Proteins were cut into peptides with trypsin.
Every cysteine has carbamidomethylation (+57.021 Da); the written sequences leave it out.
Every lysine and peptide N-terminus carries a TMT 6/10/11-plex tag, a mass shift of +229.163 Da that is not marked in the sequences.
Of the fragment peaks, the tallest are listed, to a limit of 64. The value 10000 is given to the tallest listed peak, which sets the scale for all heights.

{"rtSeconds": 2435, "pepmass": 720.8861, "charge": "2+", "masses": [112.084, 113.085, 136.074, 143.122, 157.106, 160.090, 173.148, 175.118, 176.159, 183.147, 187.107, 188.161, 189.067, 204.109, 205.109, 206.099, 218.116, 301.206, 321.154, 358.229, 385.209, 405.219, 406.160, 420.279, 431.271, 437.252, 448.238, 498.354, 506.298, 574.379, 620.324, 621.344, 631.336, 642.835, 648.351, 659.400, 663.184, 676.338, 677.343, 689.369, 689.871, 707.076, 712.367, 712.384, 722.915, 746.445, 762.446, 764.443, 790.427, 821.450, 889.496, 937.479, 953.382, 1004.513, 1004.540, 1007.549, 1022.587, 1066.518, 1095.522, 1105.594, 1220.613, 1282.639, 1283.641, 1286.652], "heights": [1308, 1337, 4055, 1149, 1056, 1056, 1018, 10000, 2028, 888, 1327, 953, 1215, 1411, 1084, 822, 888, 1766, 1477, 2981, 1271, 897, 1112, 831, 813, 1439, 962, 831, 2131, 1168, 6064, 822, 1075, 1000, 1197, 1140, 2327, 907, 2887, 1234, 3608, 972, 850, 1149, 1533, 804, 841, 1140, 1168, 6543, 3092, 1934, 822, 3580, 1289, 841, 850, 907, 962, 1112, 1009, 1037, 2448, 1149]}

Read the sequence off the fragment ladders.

Precursor m/z = 720.8861, charge = 2+, neutral mass = 1439.758 Da.

The y ladder begins at 19.018 (water plus a proton) and is read from the C-terminus:
y1 175.118: +156.100 = R
y3 437.252: +262.134 = a gap consistent with V + Y
y 821.450: +384.198 = an unresolved gap
What is left from the last y ion to MH+: 619.31 = an unresolved gap

From a start of one proton (1.007), the b ions read from the N-terminal end:
b1 358.229: +357.222 = Q with the terminal +229.16
b3 620.324: +262.095 = a gap consistent with D + F, or M + M
b4 677.343: +57.019 = G
b5 790.427: +113.084 = L/I
b6 889.496: +99.069 = V
b7 1004.513: +115.017 = D
Whole peptide (MH+, less water) minus the last b ion: 418.24 = an unresolved gap

From these steps alone: Q<gap 262.095>GLVD<gap 262.134>R. Leu and Ile weigh the same, so both are written L.

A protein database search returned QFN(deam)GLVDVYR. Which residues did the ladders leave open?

262.095: FN(deam), 262.095 by calculation
262.134: VY, 262.132 by calculation
Total: 1439.761 Da calculated, 1439.758 Da from the precursor.

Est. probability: 0.99
Identified fragments:
mz,ion
136.074,imm Y
175.118,y1
321.154,y2-NH3
358.229,b1
385.209,int N(deam)GLV
437.252,y3
620.324,b3
677.343,b4
712.367,precursor-NH3(2+)
790.427,b5
821.450,y7
889.496,b6
1004.513,b7
1066.518,y9-NH3